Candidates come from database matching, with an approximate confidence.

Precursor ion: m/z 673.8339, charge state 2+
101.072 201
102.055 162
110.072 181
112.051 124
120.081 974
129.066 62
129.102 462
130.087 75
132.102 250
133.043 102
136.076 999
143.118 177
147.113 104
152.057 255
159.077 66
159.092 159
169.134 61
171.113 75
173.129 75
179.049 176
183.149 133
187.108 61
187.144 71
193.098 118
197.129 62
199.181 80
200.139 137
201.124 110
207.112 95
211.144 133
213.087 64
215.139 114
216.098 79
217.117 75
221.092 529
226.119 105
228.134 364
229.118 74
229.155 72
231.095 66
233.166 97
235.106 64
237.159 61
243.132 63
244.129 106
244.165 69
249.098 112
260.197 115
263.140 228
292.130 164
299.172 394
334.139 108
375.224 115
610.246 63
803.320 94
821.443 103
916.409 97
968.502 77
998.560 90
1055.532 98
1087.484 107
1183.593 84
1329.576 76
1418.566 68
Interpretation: YGASFGEFIDKL - firm
Theoretical neutral mass: 1345.6554 Da | Error: -1.6 ppm | Protein: ATP synthase peripheral stalk subunit b, mitochondrial (Atp5pb, Q9CQQ7) | Taxon: Mus musculus | Observed mass: 1345.653 Da | Cleavage: one end was not made by the enzyme | Residues whose order the peaks leave open: G6-I9
Peak identities:
y1 132.102
y2 260.197
y3 375.224
y7 821.443
y8 968.502
y9 1055.532
y11 1183.593
b2 221.092
b3 292.130
b10 1087.484
a2 193.098
int(GAS) 216.098
int(FGE) 334.139
imm(E) 102.055
imm(F) 120.081
imm(Y) 136.076

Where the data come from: Source organism: Mus musculus. Experimental condition: strain: NOD; material: pancreatic islets. enzyme=trypsin. MS used: timsTOF. Note that fragments of known charge are reported as if singly charged.